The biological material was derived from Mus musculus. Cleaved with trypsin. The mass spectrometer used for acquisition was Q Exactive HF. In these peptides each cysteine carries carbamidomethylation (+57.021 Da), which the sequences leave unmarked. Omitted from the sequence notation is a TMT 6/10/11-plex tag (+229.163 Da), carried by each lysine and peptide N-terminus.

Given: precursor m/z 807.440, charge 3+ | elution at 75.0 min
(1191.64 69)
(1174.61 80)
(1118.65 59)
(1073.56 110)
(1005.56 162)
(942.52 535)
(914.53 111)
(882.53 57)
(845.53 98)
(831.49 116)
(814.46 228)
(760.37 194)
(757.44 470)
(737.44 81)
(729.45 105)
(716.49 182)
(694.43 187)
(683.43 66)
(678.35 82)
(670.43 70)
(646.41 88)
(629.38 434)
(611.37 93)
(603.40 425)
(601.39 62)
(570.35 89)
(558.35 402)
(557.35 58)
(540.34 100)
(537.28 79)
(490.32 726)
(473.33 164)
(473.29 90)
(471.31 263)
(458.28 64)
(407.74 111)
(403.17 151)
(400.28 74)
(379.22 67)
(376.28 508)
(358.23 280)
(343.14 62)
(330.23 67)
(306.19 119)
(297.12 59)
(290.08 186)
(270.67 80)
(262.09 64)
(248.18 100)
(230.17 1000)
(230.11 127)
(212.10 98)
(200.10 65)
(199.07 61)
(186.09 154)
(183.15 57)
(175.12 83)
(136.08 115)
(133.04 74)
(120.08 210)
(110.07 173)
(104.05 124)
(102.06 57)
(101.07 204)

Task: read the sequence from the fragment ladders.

Neutral mass 2419.298 Da (precursor m/z 807.440, 3+).

y series (read from the C-terminus; start 19.018, water plus a proton):
y1 376.28: +357.26 = K(+229.16)
y2 490.32: +114.04 = N
y3 603.40: +113.08 = L/I
y4 716.49: +113.09 = L/I
y5 845.53: +129.04 = E
y6 1005.56: +160.03 = C(+57.02)
y7 1118.65: +113.09 = L/I
Beyond the last y ion, up to the whole peptide (MH+): 1301.66 = a gap, not read here

b series, reading in from the N-terminus, initial value a proton (1.007):
b1 358.23: +357.22 = Q with the terminal +229.16
b2 471.31: +113.08 = L/I
b3 558.35: +87.04 = S
b4 629.38: +71.03 = A
b5 757.44: +128.06 = Q
b6 814.46: +57.02 = G
b7 942.52: +128.06 = Q
b8 1073.56: +131.04 = M
b9 1174.61: +101.05 = T

Given the precursor mass, the b ion at 1174.61 and the y ion at 1118.65 break bonds that are 128.05 apart: Q

Calculated mass 2419.297 Da; matched peptide QLSAQGQMTQLCELINK. The masses do not tell L from I, so that choice is not read from the ladders.

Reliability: confident, 99%
Peak annotations: 376.28 is y1, 490.32 is y2, 603.40 is y3, 716.49 is y4, 845.53 is y5, 1005.56 is y6, 1118.65 is y7, 358.23 is b1, 471.31 is b2, 558.35 is b3, 629.38 is b4, 757.44 is b5, 814.46 is b6, 942.52 is b7, 1073.56 is b8, 1174.61 is b9, 473.29 is y2-NH3, 540.34 is b3-H2O, 611.37 is b4-H2O, 330.23 is a1, 729.45 is a5, 914.53 is a7, 186.09 is int. QG, 200.10 is int. AQ, 212.10 is int. TQ-H2O, 230.11 is int. TQ, 262.09 is int. CE-CO, 290.08 is int. CE, 403.17 is int. LCE, 101.07 is immonium Q, 102.06 is immonium E, 104.05 is immonium M, 133.04 is immonium C(cam), 230.17 is tag ion